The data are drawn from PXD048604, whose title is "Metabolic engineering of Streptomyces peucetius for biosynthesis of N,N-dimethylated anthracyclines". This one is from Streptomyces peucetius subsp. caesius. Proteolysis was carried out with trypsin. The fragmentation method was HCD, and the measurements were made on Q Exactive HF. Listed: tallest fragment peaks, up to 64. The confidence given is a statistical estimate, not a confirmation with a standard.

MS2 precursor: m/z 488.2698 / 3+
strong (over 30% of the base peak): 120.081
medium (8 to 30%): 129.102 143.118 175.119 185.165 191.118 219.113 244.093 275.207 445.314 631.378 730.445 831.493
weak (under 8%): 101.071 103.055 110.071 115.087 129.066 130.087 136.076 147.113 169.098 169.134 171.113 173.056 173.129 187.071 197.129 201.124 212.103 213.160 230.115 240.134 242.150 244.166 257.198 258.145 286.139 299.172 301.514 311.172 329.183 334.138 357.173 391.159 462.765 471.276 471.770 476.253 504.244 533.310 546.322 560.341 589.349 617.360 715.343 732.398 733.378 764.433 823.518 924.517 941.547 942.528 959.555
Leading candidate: FADGLQTVADGLKK (0.99)
Mods: none; Calculated mass: 1461.7827 Da; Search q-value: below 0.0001; From protein: Small secreted protein (OGH68_20175, A0ABY6I969); Location: 136-149
Matched peaks: 101.071: imm. Q | 120.081: imm. F | 129.102: y1-H2O | 130.087: y1-NH3 | 143.118: int. GL-CO | 147.113: y1 | 171.113: int. GL | 173.056: int. DG | 173.129: int. TV-CO | 187.071: int. AD | 191.118: a2 | 201.124: int. TV | 212.103: int. QT-H2O | 219.113: b2 | 230.115: int. QT | 242.150: int. LQ | 244.093: int. ADG | 257.198: y2-H2O | 275.207: y2 | 286.139: int. DGL | 299.172: int. GLQ | 311.172: int. QTV-H2O | 329.183: int. QTV | 334.138: b3 | 391.159: b4 | 445.314: y4 | 471.276: y9-H2O²⁺ | 471.770: y9-NH3²⁺ | 476.253: a5 | 504.244: b5 | 560.341: y5 | 631.378: y6 | 715.343: b7-H2O | 730.445: y7 | 831.493: y8 | 941.547: y9-H2O | 942.528: y9-NH3 | 959.555: y9